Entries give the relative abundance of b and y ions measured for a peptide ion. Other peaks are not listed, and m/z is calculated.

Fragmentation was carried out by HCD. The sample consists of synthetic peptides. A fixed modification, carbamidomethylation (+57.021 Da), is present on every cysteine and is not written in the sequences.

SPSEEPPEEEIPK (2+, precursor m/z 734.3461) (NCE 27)
[147.1128, 12] = y1 | [185.0921, 18] = b2 | [244.1656, 33] = y2 | [272.1241, 5] = b3 | [401.1667, 11] = b4
[469.7451, 17] = y8++ | [530.2093, 50] = b5 | [690.8301, 8] = y12++ | [841.4302, 12] = y7 | [938.4829, 100] = y8
[1067.5255, 14] = y9 | [1224.5266, 13] = b11 | [1283.6001, 11] = y11

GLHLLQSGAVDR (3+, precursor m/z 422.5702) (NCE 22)
[171.1128, 3] = b2 | [175.1190, 15] = y1 | [195.1108, 10] = y3++ | [230.6293, 7] = y4++ | [259.1401, 6] = y5++
[267.6736, 6] = b5++ | [290.1459, 32] = y2 | [302.6561, 13] = y6++ | [308.1717, 12] = b3 | [331.7029, 7] = b6++
[375.2189, 8] = b7++ | [389.2143, 79] = y3 | [403.7296, 5] = b8++ | [421.2558, 22] = b4 | [423.2274, 1] = y8++
[439.2481, 3] = b9++ | [460.2514, 48] = y4 | [517.2729, 69] = y5 | [534.3398, 26] = b5 | [548.2989, 2] = y10++
[604.3049, 100] = y6 | [662.3984, 16] = b6 | [749.4304, 5] = b7 | [806.4519, 6] = b8 | [877.4890, 5] = b9

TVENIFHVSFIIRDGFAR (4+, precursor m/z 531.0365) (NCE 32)
[175.1190, 18] = y1 | [201.1234, 40] = b2 | [330.1660, 3] = b3 | [417.7327, 3] = y7++ | [450.2459, 19] = y4
[473.2615, 31] = y12+++ | [474.2747, 9] = y8++ | [522.2843, 20] = y13+++ | [547.8089, 6] = y9++ | [559.9790, 12] = y14+++
[565.2729, 5] = y5 | [591.3250, 58] = y10++ | [597.9933, 17] = y15+++ | [640.8591, 76] = y11++ | [641.0075, 73] = y16+++
[674.0303, 13] = y17+++ | [700.8823, 5] = b12++ | [704.3614, 3] = b6 | [709.3886, 96] = y12++ | [782.9228, 100] = y13++
[839.4648, 19] = y14++ | [896.4863, 8] = y15++ | [961.0076, 2] = y16++

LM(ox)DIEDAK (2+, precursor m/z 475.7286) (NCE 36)
[147.1128, 38] = y1 | [218.1499, 100] = y2 | [261.1267, 10] = b2 | [333.1768, 34] = y3 | [376.1537, 37] = b3
[419.1866, 1] = y7++ | [462.2195, 30] = y4 | [489.2378, 1] = b4 | [575.3035, 28] = y5 | [690.3304, 49] = y6
[837.3658, 16] = y7

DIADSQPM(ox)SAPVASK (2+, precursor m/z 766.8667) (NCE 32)
[147.1128, 4] = y1 | [229.1183, 45] = b2 | [234.1448, 11] = y2 | [300.1554, 15] = b3 | [305.1819, 18] = y3
[403.7075, 1] = y8++ | [404.2504, 1] = y4 | [415.1823, 16] = b4 | [452.2339, 27] = y9++ | [501.3031, 50] = y5
[502.2144, 11] = b5 | [516.2631, 1] = y10++ | [572.3402, 7] = y6 | [630.2729, 4] = b6 | [652.8112, 1] = y13++
[659.3723, 11] = y7 | [727.3257, 1] = b7 | [806.4077, 4] = y8 | [903.4604, 100] = y9 | [1031.5190, 3] = y10
[1118.5510, 8] = y11 | [1233.5780, 7] = y12 | [1304.6151, 5] = y13

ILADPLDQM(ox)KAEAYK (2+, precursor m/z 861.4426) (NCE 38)
[147.1128, 44] = y1 | [227.1754, 100] = b2 | [298.2125, 14] = b3 | [310.1761, 36] = y2 | [381.2133, 24] = y3
[413.2395, 7] = b4 | [510.2558, 16] = y4 | [550.2581, 5] = y9++ | [581.2930, 27] = y5 | [606.8001, 5] = y10++
[655.3265, 28] = y11++ | [709.3879, 21] = y6 | [856.4233, 4] = y7 | [866.4618, 5] = b8 | [984.4819, 5] = y8
[1099.5088, 27] = y9 | [1309.6456, 15] = y11

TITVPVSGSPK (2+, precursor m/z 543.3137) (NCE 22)
[215.1390, 42] = b2 | [244.1656, 1] = y2 | [316.1867, 16] = b3 | [336.1898, 10] = y7++ | [385.7240, 2] = y8++
[415.2551, 10] = b4 | [436.2478, 2] = y9++ | [475.2511, 1] = y5 | [492.7899, 1] = y10++ | [512.3079, 1] = b5
[574.3195, 1] = y6 | [671.3723, 83] = y7 | [770.4407, 14] = y8 | [871.4883, 100] = y9

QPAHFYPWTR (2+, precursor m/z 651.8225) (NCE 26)
[175.1190, 37] = y1 | [503.7483, 37] = y7++ | [539.2668, 40] = y8++ | [559.2987, 100] = y4 | [587.7933, 12] = y9++
[722.3621, 91] = y5 | [869.4304, 93] = y6 | [1006.4894, 17] = y7 | [1077.5265, 31] = y8

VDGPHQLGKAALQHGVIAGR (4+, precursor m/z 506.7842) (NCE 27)
[215.1026, 16] = b2 | [272.1241, 4] = b3 | [303.1775, 6] = y3 | [355.2088, 9] = y7++ | [416.2616, 18] = y4
[484.9284, 7] = b14+++ | [503.9355, 10] = b15+++ | [511.2987, 5] = y10++ | [515.3300, 6] = y5 | [536.9584, 6] = b16+++
[546.8173, 19] = y11++ | [552.6533, 12] = y16+++ | [572.3515, 23] = y6 | [585.0042, 6] = y17+++ | [598.3321, 7] = b18+++
[604.0114, 66] = y18+++ | [610.8647, 4] = y12++ | [639.3755, 4] = y13++ | [642.3536, 100] = y19+++ | [658.3595, 5] = b13++
[709.4104, 6] = y7

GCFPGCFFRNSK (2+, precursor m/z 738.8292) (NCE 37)
[147.1128, 22] = y1 | [218.0594, 78] = b2 | [365.1278, 6] = b3 | [504.2889, 6] = y4 | [508.2426, 11] = y8++
[556.7689, 31] = y9++ | [651.3573, 9] = y5 | [798.4257, 13] = y6 | [958.4564, 15] = y7 | [1015.4778, 40] = y8
[1112.5305, 100] = y9 | [1259.5990, 8] = y10

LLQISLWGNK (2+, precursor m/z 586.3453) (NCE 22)
[147.1128, 4] = y1 | [227.1754, 87] = b2 | [261.1557, 5] = y2 | [309.1739, 1] = y5++ | [318.1772, 28] = y3
[352.6899, 3] = y6++ | [355.2340, 92] = b3 | [468.3181, 23] = b4 | [473.2613, 100] = y8++ | [504.2565, 26] = y4
[529.8033, 22] = y9++ | [555.3501, 8] = b5 | [617.3406, 14] = y5 | [668.4341, 4] = b6 | [704.3726, 59] = y6
[817.4567, 58] = y7 | [854.5134, 5] = b7 | [911.5349, 1] = b8 | [945.5153, 71] = y8 | [1025.5779, 1] = b9
[1058.5994, 5] = y9

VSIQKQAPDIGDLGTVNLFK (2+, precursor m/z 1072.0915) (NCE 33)
[147.1128, 13] = y1 | [187.1077, 10] = b2 | [294.1812, 26] = y2 | [300.1918, 8] = b3 | [407.2653, 11] = y3
[428.2504, 28] = b4 | [521.3082, 36] = y4 | [556.3453, 13] = b5 | [620.3766, 17] = y5 | [684.4039, 52] = b6
[721.4243, 8] = y6 | [755.4410, 63] = b7 | [778.4457, 26] = y7 | [858.4700, 22] = y16++ | [891.5298, 36] = y8
[922.4993, 6] = y17++ | [967.5208, 8] = b9 | [1006.5568, 7] = y9 | [1063.5782, 48] = y10 | [1080.6047, 10] = b10
[1176.6624, 23] = y11 | [1252.6532, 4] = b12 | [1291.6892, 8] = y12 | [1388.7421, 100] = y13 | [1459.7792, 42] = y14
[1587.8376, 11] = y15 | [1715.9326, 4] = y16